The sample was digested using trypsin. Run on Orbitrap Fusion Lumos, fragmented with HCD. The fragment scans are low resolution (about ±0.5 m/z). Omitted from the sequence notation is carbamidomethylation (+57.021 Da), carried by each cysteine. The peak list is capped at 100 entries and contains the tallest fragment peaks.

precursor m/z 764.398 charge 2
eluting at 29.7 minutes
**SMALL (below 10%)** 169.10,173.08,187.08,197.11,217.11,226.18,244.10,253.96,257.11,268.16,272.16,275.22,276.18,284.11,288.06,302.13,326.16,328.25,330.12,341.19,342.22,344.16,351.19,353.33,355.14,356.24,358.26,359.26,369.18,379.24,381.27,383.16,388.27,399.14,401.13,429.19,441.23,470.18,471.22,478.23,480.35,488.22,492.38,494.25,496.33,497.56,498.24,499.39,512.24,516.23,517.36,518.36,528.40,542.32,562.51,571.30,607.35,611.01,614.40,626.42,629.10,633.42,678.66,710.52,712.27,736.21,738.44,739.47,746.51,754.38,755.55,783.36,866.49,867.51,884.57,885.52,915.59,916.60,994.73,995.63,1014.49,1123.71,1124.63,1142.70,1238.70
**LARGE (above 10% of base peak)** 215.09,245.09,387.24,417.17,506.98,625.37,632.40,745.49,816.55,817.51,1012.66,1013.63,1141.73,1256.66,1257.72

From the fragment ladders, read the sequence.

For the precursor at m/z 764.398 in charge state 2+, the neutral mass is 1526.781 Da.

y ions, from the C-terminus, starting at water plus a proton (19.018):
y2 275.22: +256.20 = a mass that would fit K/Q + K/Q
y4 517.36: +242.14 = perhaps E + L/I, or K/Q + N (order unknown)
y5 632.40: +115.04 = D
y6 745.49: +113.09 = L/I
y7 816.55: +71.06 = A
y8 915.59: +99.04 = V
y9 1012.66: +97.07 = P
y10 1141.73: +129.07 = E
y11 1256.66: +114.93 = D
Gap from the last y ion to MH+: 271.13 = perhaps D + R (order unknown)

The b ions, taken from the N-terminus, build up from a proton (1.007):
b2 173.08: +172.07 = perhaps A + T, or D + G (order unknown)
b3 272.16: +99.08 = V
b4 387.24: +115.08 = D
b5 516.23: +128.99 = E
b(n) 783.36: +267.13 = an unassigned stretch

Together the steps give <gap 172.07>VDEPVALD<gap 242.14><gap 256.20>, with each open stretch written as its mass. L = Leu or Ile.

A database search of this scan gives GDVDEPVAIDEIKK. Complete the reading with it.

GD weighs 172.048, for the gap of 172.07.
EI weighs 242.127, for the gap of 242.14.
KK weighs 256.190, for the gap of 256.20.
Total: 1526.783 Da calculated, 1526.781 Da from the precursor.

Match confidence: confident, 99%
Peak annotations: {"b2": 173.08, "b3": 272.16, "y2": 275.22, "b4-H2O": 369.18, "b4": 387.24, "a5": 488.22, "b5-H2O": 498.24, "y9++": 506.98, "b5": 516.23, "y4": 517.36, "y4 isotope": 518.36, "y5": 632.40, "y5 isotope": 633.42, "y6": 745.49, "y6 isotope": 746.51, "b8": 783.36, "y7": 816.55, "y7 isotope": 817.51, "y8": 915.59, "y8 isotope": 916.60, "y9-H2O": 994.73, "y9": 1012.66, "y9 isotope": 1013.63, "y10-H2O": 1123.71, "y10": 1141.73, "y10 isotope": 1142.70, "y11": 1256.66, "y11 isotope": 1257.72}